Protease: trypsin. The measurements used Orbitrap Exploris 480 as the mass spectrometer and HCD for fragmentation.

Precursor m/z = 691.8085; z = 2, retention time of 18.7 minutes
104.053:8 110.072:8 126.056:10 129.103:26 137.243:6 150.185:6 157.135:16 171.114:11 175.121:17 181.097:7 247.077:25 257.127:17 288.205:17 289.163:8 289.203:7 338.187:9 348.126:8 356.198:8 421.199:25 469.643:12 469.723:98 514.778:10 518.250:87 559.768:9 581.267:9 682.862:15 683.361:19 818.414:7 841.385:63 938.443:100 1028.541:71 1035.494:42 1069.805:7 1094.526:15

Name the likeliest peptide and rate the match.
* MDTPPPYYENR: 99%

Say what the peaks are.
ion	m/z
imm M	104.053
y1	175.121
b2	247.077
y2	289.163
b3	348.126
y6^2	421.199
y7^2	469.723
y8^2	518.250
y9-H2O^2	559.768
y4	581.267
y6	841.385
y7	938.443
y8	1035.494